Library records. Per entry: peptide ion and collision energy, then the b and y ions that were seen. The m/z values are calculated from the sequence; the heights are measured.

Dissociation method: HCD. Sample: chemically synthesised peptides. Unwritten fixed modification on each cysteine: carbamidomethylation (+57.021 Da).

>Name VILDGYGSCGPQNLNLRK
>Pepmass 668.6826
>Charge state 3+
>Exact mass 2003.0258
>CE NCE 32
m/z  Height  assignment
839.902  9999  y15++
213.160  8900  b2
896.444  6801  y16++
782.388  5600  y14++
672.346  3899  y12++
1039.601  3701  y9
530.341  2400  y4
753.878  2300  y13++
982.579  2099  y8
757.468  1700  y6
600.319  1600  y10++
303.214  1500  y2
643.425  1400  y5
1199.631  1400  y10
1343.685  1400  y12
147.113  1300  y1
643.835  1300  y11++
416.298  800  y3
520.304  800  y9++
1286.663  700  y11
491.793  600  y8++
326.244  300  b3
885.526  200  y7
952.986  200  y17++
1506.748  100  y13

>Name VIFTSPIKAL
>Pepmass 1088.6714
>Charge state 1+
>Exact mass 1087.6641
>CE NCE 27
m/z  Height  assignment
957.577  9999  b9
541.371  8398  y5
876.519  2700  y8
886.540  2400  b8
628.403  2300  y6
758.445  1800  b7
331.234  1600  y3
729.451  1500  y7
548.308  900  b5
645.361  900  b6
461.276  500  b4
213.160  400  b2
360.228  400  b3
989.603  200  y9

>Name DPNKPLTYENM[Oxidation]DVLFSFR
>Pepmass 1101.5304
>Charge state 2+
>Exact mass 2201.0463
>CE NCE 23
m/z  Height  assignment
1044.017  9999  y17++
995.491  1999  y16++
455.225  1333  b4
938.469  666  y15++

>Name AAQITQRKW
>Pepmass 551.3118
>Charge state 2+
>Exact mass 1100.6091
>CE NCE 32
m/z  Height  assignment
718.399  9999  y5
831.484  6899  y6
271.140  3999  b3
515.793  2099  y8++
143.081  1999  b2
617.352  1999  y4
959.542  1899  y7
480.275  1800  y7++
489.293  1000  y3
416.245  700  y6++
205.097  600  y1
897.526  600  b8
333.192  400  y2
359.703  400  y5++
384.224  400  b4
769.432  300  b7
449.267  200  b8++
485.272  200  b5

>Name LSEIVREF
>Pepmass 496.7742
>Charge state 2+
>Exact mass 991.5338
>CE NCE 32
m/z  Height  assignment
879.457  9999  y7
792.425  7997  y6
663.382  5497  y5
550.298  5000  y4
201.123  2199  b2
451.230  1999  y3
330.166  1100  b3
166.086  500  y1
332.195  200  y5++
698.420  200  b6
827.462  200  b7
443.250  100  b4

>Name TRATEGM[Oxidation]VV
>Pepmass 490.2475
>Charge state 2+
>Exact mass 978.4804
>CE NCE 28
m/z  Height  assignment
763.340  9999  b7
382.174  3000  b7++
616.305  2900  b6
862.409  2600  b8
217.155  1700  y2
118.086  1100  y1
559.283  600  b5
308.656  500  b6++
430.241  300  b4
431.708  300  b8++
258.156  100  b2

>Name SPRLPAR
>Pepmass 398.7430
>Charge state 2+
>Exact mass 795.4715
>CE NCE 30
m/z  Height  assignment
175.119  9999  y1
343.209  5600  y3
622.367  5600  b6
456.293  4899  y4
185.092  1800  b2
355.227  1800  y6++
454.277  1800  b4
341.193  1500  b3
306.701  1300  y5++
311.687  600  b6++
227.642  400  b4++

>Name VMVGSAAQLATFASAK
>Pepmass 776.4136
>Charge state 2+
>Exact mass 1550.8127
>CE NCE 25
m/z  Height  assignment
231.116  9999  b2
1222.643  9799  y13
1007.552  8197  y10
661.359  7001  y14++
936.515  5400  y9
1321.711  5297  y14
695.372  4899  y7
1078.589  4199  y11
808.456  4099  y8
1165.621  3401  y12
624.335  2500  y6
305.182  1700  y3
330.185  1600  b3
726.879  1600  y15++
376.219  1300  y4
523.287  1300  y5
744.371  1300  b8
616.312  1200  b7
545.275  1100  b6
857.455  900  b9
387.206  800  b4
474.238  700  b5
147.113  600  y1
218.150  600  y2
928.492  600  b10
611.825  300  y13++
1247.645  300  b13

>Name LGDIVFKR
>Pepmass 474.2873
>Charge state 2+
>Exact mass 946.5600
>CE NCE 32
m/z  Height  assignment
549.351  9999  y4
834.483  9599  y7
286.140  7201  b3
450.282  5898  y3
777.462  4299  y6
417.745  4199  y7++
662.435  3999  y5
175.119  3899  y1
171.113  1700  b2
331.721  1500  y5++
389.235  1300  y6++
303.214  900  y2
399.224  600  b4
275.179  400  y4++
498.292  200  b5

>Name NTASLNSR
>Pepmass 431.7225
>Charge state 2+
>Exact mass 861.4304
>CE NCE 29
m/z  Height  assignment
647.347  9999  y6
576.310  8700  y5
216.098  3401  b2
489.278  2099  y4
376.194  1999  y3
175.119  1300  y1
748.395  800  y7
262.151  500  y2
287.135  200  b3

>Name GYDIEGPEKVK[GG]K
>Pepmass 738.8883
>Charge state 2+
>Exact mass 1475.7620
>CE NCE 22
m/z  Height  assignment
899.531  9999  y7
571.332  6298  y9++
1028.573  5297  y8
628.846  4299  y10++
336.119  3899  b3
578.246  3300  b5
665.836  3300  b11++
842.509  3000  y6
1330.664  2600  b11
389.251  2199  y2
449.203  1700  b4
1088.526  1700  b10
147.113  1500  y1
450.269  1500  y7++
616.414  1300  y4
514.790  1200  y8++
710.378  1200  y11++
1256.684  1100  y10
488.319  800  y3
635.267  700  b6
1141.658  700  y9

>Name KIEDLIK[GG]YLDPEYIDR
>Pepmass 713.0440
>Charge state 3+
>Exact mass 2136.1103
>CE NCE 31
m/z  Height  assignment
792.389  9999  y6
712.424  4399  b6
907.416  3999  y7
713.354  3501  y10++
396.698  3100  y6++
1020.500  1700  y8
566.293  1400  y4
1183.563  1400  y9
954.562  1200  b7
599.340  1100  b5
175.119  800  y1
673.372  800  b10++
1117.625  600  b8
371.229  400  b3
403.230  400  y3
454.211  400  y7++
486.256  400  b4
559.316  400  b8++
1345.736  400  b10
242.186  300  b2
290.146  300  y2
1230.709  300  b9
615.858  200  b9++
769.896  200  y11++
1425.701  200  y10
477.785  100  b7++
786.419  100  b12++